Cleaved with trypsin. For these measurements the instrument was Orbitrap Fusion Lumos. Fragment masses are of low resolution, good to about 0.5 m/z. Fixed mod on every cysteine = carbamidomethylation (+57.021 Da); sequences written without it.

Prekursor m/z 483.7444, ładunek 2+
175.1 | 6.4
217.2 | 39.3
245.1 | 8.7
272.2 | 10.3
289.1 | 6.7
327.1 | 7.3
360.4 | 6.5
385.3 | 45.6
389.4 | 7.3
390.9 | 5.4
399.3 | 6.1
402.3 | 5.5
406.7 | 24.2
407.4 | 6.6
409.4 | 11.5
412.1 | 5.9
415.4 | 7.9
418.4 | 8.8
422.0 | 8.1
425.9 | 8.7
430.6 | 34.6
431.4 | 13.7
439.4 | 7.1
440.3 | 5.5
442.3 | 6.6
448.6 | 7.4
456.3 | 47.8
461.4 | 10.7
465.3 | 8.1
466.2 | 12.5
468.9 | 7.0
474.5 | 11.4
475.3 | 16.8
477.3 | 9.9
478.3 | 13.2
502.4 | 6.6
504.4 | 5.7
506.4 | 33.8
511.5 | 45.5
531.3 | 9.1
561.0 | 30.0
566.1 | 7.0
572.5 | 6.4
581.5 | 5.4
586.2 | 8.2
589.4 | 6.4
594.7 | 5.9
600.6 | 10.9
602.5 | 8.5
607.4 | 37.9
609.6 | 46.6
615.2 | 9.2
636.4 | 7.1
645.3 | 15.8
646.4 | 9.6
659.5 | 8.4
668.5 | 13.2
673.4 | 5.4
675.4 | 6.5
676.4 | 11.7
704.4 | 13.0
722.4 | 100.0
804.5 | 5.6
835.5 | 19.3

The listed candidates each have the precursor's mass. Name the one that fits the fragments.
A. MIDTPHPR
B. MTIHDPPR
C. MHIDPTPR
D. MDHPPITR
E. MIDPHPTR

A = MIDTPHPR. Matched b and y fragment ions: 11 for A, 4 for B, 5 for C, 5 for D and 8 for E.

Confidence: 0.99
Interpreted peaks: 175.1: y1, 217.2: a2, 245.1: b2, 272.2: y2, 409.4: y3, 418.4: y7^2, 461.4: b4, 506.4: y4, 589.4: y5-H2O, 607.4: y5, 704.4: y6-H2O, 722.4: y6, 835.5: y7